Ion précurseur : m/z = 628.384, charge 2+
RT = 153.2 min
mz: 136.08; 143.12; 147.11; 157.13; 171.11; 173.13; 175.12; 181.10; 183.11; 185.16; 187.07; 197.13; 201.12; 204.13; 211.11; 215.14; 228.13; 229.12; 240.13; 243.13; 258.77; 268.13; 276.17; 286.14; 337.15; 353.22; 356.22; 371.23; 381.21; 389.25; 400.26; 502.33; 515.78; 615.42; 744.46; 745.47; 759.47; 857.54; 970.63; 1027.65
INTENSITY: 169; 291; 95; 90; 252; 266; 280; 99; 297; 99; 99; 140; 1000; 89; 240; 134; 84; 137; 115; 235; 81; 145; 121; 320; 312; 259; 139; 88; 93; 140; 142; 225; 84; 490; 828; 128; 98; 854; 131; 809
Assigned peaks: y1+ at 175.12; y2+ at 276.17; y3+ at 389.25; y4+ at 502.33; y5+ at 615.42; y6+ at 744.46; y7+ at 857.54; y8+ at 970.63; y9+ at 1027.65; b2+ at 229.12; b3+ at 286.14; b2-H2O+ at 211.11; b3-H2O+ at 268.13; b4-H2O+ at 381.21; a2+ at 201.12; int(GL-CO) at 143.12; int(GL) at 171.11; int(LT-H2O) at 197.13; int(LT) at 215.14; int(LE) at 243.13; int(LLE) at 356.22
Best match: EVGLLEILLTR, very strong, 99%
Formula: C57H102N14O17
Calculated monoisotopic mass: 1254.7547 Da
Share of listed intensity explained: 72%
Bonds covered: 9 of 10
Organism: Cupriavidus metallidurans
Residues whose order the peaks leave open: E1-V2

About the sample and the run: Sample origin: Cupriavidus metallidurans CH34. Conditions of this sample: medium: Tris-buffered mineral salt medium with sodium gluconate. Digestion of the proteins employed trypsin. These are HCD spectra acquired on Orbitrap Exploris 480.